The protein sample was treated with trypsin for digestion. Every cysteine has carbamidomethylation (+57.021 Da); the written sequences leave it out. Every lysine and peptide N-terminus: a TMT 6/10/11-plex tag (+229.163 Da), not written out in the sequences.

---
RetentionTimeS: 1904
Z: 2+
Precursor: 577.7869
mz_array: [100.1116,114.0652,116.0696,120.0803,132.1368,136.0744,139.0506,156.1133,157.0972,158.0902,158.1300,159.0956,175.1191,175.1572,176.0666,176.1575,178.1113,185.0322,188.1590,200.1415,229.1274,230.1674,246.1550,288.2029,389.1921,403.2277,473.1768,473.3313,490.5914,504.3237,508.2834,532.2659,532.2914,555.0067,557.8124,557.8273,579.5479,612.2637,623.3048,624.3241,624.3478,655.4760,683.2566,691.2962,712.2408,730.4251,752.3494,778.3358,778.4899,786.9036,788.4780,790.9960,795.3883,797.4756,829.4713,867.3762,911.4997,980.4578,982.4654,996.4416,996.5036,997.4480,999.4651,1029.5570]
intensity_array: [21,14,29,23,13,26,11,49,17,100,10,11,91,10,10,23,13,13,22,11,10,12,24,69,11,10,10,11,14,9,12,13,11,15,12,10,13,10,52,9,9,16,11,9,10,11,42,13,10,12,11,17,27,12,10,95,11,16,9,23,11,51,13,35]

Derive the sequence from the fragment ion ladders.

With m/z 577.7869 and charge 2+, the precursor has a neutral mass of 1153.559 Da.

The y ions, taken from the C-terminus, build up from water plus a proton (19.018):
y1 175.1191: +156.1013 = R
y2 288.2029: +113.0838 = L/I
y3 403.2277: +115.0248 = D
y4 532.2659: +129.0382 = E
y6 778.3358: +246.0699 = a gap, perhaps D + M
Difference between MH+ and the last y ion: 376.23 = F with the terminal +229.16

Starting from a proton (1.007), the b series reads from the N-terminus:
b? 623.3048: +622.2975 = a gap, not read here
b? 752.3494: +129.0446 = E
b? 867.3762: +115.0268 = D
b? 980.4578: +113.0816 = L/I
The last b ion falls 156.10 short of MH+ minus water, which corresponds to R

Reading, N- to C-terminus: F<246.0699>EDLR (unresolved stretches are given as masses). Mass does not tell L from I, so L stands for either.

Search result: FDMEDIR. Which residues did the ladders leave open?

246.0699 = DM (calculated 246.067)
Whole peptide: calculated 1153.564 Da, measured 1153.559.

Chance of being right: 90%
Fragment annotation: 120.0803 [imm F]; 158.0902 [y1-17]; 159.0956 [y1-17 isotope]; 175.1191 [y1]; 288.2029 [y2]; 403.2277 [y3]; 532.2659 [y4]; 623.3048 [b3]; 752.3494 [b4]; 778.3358 [y6]; 867.3762 [b5]; 980.4578 [b6]